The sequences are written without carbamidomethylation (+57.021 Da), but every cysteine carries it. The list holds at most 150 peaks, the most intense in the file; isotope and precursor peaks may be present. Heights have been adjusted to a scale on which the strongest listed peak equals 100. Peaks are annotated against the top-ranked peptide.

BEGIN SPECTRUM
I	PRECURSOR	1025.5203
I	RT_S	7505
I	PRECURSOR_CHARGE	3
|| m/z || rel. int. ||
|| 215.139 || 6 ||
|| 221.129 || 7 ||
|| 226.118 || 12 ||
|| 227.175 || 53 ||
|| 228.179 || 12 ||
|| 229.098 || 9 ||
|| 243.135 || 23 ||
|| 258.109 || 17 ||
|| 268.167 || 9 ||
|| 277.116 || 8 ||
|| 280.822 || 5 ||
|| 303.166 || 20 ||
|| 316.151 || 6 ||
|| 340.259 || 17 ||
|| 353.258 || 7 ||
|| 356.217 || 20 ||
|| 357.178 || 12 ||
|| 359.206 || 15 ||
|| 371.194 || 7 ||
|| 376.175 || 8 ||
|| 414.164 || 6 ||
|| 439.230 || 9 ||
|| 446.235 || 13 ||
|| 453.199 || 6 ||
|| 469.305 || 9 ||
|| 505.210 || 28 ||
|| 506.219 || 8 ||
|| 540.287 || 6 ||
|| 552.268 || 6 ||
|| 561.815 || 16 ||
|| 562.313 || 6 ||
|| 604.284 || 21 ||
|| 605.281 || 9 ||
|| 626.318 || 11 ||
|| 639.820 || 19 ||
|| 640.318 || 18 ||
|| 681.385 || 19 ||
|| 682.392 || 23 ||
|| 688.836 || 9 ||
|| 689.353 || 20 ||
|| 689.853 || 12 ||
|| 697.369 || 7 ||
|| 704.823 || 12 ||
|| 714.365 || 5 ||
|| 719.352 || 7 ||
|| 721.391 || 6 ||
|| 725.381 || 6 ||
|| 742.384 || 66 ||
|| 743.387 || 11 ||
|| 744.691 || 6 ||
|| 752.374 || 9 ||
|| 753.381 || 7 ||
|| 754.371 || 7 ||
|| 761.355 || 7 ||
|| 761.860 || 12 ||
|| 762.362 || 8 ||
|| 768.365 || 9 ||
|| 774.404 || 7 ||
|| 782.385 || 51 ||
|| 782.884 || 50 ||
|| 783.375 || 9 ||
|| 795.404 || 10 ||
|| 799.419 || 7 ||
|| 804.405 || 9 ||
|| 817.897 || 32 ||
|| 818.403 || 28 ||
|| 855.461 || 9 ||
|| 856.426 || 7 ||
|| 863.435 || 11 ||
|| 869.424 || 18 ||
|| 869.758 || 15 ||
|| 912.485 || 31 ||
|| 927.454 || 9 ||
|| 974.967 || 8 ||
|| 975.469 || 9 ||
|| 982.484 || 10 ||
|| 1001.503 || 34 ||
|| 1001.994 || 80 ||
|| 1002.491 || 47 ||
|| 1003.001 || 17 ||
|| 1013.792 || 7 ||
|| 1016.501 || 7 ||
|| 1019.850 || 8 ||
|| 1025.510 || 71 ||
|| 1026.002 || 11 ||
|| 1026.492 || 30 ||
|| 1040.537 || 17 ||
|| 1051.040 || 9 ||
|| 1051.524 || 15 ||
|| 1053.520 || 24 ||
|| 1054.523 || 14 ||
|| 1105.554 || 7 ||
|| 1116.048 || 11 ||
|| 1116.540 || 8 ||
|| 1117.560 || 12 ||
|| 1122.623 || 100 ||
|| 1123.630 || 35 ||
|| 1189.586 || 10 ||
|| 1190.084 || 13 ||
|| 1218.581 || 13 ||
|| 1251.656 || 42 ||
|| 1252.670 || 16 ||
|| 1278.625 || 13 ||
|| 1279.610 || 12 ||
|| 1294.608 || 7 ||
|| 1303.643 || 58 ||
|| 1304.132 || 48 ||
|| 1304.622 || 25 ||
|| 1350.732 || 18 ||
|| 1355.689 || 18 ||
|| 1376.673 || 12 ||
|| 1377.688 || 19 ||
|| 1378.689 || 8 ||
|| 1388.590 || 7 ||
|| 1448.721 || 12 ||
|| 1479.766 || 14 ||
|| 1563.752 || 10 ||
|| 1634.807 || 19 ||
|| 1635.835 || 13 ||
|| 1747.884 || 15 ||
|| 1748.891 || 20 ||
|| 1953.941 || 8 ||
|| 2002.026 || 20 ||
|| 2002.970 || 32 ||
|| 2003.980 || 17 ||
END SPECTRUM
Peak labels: 227.175 (b2); 228.179 (b2 M+1); 316.151 (y3-NH3); 340.259 (b3); 356.217 (internal LLE); 469.305 (b4); 505.210 (internal EPMF); 604.284 (internal PMFEV); 688.836 (y12(2+)); 1001.994 (y18(2+)); 1002.491 (y18(2+) M+1); 1003.001 (y18(2+) M+2); 1019.850 (precursor-NH3(3+)); 1051.524 (y19(2+)); 1116.048 (y20(2+)); 1117.560 (y10); 1189.586 (y21(2+)); 1190.084 (y21(2+) M+1); 1294.608 (y23-H2O(2+)); 1303.643 (y23(2+)); 1376.673 (y12); 1377.688 (y12 M+1); 1378.689 (y12 M+2); 2002.970 (y18); 2003.980 (y18 M+1)
Match: LLLEPMFEVPN[Deamidated]SDIVCVEVDKDVVEGK
Confidence: 75%
Alternative assignments: another sequence or form 25%
Precursor neutral mass: 3073.539 Da

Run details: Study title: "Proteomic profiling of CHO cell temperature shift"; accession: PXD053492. Organism of origin: Cricetulus griseus. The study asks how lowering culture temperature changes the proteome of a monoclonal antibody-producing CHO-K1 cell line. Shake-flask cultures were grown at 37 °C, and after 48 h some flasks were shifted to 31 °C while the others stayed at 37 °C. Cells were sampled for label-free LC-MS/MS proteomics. enzyme=trypsin. Acquisition: HCD on Orbitrap Eclipse.